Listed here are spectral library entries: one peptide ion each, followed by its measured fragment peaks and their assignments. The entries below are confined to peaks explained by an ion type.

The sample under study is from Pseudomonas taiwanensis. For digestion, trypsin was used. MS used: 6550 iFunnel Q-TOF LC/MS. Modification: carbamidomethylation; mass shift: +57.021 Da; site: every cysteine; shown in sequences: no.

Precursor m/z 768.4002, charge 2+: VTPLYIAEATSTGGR
70.064 41 imm P
86.095 7 imm L/I
173.127 28 a_2
183.149 27 int. PL-CO
201.123 16 b_2
211.145 26 int. PL
280.163 7 b_3-H2O
289.160 6 y_3
374.208 21 int. PLY
383.262 13 a_4
390.208 5 y_4
411.258 8 b_4
477.243 9 y_5
487.291 6 int. PLYI
546.326 4 a_5
574.323 11 b_5
578.289 15 y_6
649.327 13 y_7
668.349 100 y_13 2+
687.410 12 b_6
718.867 10 y_14 2+
758.443 9 b_7
759.411 5 precursor-H2O 2+
759.901 6 precursor-NH3 2+
778.375 11 y_8
849.407 39 y_9
962.492 20 y_10
1125.553 32 y_11
1335.695 6 y_13
1336.696 6 y_13 isotope
Confidence: almost certain

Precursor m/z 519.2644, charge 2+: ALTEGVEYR
72.079 12 imm V
74.059 18 imm T
86.096 57 imm L/I
102.054 12 imm E
136.074 7 imm Y
157.133 100 a_2
175.116 4 y_1
185.128 67 b_2
203.101 8 int. TE-CO
215.138 9 int. LT
231.098 18 int. TE
338.183 16 y_2
397.206 14 b_4-H2O
418.202 11 y_7-H2O 2+
427.207 21 y_7 2+
467.224 6 y_3
474.739 5 y_8-H2O 2+
475.241 5 y_8-NH3 2+
483.745 5 y_8 2+
510.260 21 precursor-H2O 2+
566.298 9 y_4
623.315 43 y_5
752.354 25 y_6
853.405 50 y_7
Confidence: almost certain

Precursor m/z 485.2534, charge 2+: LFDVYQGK
72.081 8 imm V
86.095 100 imm L/I
120.080 21 imm F
129.100 5 y_1-H2O
136.075 8 imm Y
147.112 4 y_1
187.107 5 y_2-NH3
204.134 8 y_2
233.164 45 a_2
261.159 19 b_2
332.191 7 y_3
376.182 3 b_3
495.254 5 y_4
594.321 8 y_5
709.351 32 y_6
856.422 6 y_7
857.424 7 y_7 isotope
Confidence: almost certain

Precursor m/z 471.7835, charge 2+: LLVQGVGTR
72.080 36 imm V
86.096 100 imm L/I
101.071 11 imm Q
175.120 26 y_1
199.180 80 a_2
227.175 81 b_2
300.167 14 y_6-H2O 2+
316.156 5 y_3-NH3
326.242 8 b_3
333.189 14 y_3
341.218 8 int. LVQ
358.708 26 y_7 2+
415.251 7 y_8 2+
432.261 5 y_4
489.276 34 y_5
600.314 6 y_6-NH3
617.335 44 y_6
716.404 58 y_7
Confidence: highly likely

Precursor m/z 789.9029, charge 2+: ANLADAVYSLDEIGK
86.094 68 imm L/I
147.111 46 y_1
271.177 23 a_3
299.170 100 b_3
370.210 40 b_4
446.262 14 y_4
468.210 27 b_5-NH3
556.272 16 b_6
638.321 14 b_7-NH3
761.411 17 y_7
924.478 39 y_8
925.477 42 y_8 isotope
1023.543 16 y_9
1094.586 12 y_10
1209.612 20 y_11
1210.616 24 y_11 isotope
Confidence: almost certain

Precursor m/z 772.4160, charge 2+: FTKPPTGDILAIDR
70.064 23 imm P
84.081 7 imm K-NH3
86.096 26 imm L/I
120.080 7 imm F
175.118 23 y_1
359.209 9 b_3-H2O
377.221 21 b_3
403.231 8 y_3
468.207 7 int. PPTGD
474.272 14 b_4
535.793 9 b_10 2+
584.324 100 y_11 2+
700.440 10 y_6
973.524 11 y_9
1070.589 12 b_10
1167.637 59 y_11
Confidence: highly likely